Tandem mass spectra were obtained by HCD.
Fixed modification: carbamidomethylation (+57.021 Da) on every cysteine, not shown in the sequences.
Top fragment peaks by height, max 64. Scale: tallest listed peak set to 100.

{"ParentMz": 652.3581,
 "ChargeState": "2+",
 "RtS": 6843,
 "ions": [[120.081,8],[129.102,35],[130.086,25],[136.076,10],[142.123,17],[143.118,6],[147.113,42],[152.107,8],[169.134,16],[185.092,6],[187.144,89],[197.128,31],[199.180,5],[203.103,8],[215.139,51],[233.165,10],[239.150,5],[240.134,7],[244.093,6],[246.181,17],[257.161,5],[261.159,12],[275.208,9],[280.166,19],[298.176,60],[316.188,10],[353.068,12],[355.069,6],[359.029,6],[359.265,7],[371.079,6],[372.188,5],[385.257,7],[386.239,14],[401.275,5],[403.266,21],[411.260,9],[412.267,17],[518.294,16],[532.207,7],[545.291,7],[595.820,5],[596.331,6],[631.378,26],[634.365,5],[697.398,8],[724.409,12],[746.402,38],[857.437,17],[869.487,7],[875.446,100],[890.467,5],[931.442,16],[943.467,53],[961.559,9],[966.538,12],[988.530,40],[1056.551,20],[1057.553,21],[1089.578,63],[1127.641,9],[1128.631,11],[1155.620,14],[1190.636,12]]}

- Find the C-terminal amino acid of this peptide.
  Lysine, written K.

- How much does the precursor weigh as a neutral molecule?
  Applying (m/z − 1.00728) × 2 yields 1302.702 Da.

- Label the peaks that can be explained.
  - y(1)+, 147.113
- y(2)+, 275.208
- y(3)+, 403.266
- y(4)+, 518.294
- y(5)+, 631.378
- y(6)+, 746.402
- y(7)+, 875.446
- y(8)+, 988.530
- y(9)+, 1089.578
- y(9)++, 545.291
- y(10)+, 1190.636
- y(10)++, 595.820
- b(2)+, 215.139
- b(3)+, 316.188
- y(1)-H2O+, 129.102
- y(1)-NH3+, 130.086
- y(3)-H2O+, 385.257
- y(3)-NH3+, 386.239
- y(7)-H2O+, 857.437
- b(2)-H2O+, 197.128
- b(3)-H2O+, 298.176
- b(4)-H2O+, 411.260
- a(2)+, 187.144
- int TT-H2O, 185.092
- int TT, 203.103
- int DQ, 244.093
- int QK, 257.161
- int DQK, 372.188

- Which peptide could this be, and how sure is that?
  LTTIEDLDQKK
Estimated confidence: near certain, 99%
Alternative assignments: none close

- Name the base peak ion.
  The ion y(7)+ accounts for m/z 875.446: the last 7 residues (EDLDQKK), charge 1+.

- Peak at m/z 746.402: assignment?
  m/z 746.402, ion y(6)+, the last 6 residues (DLDQKK), charge 1+.

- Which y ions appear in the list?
  y1, y2, y3, y4, y5, y6, y7, y8, y9 and y10.

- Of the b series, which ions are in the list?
  b2 and b3.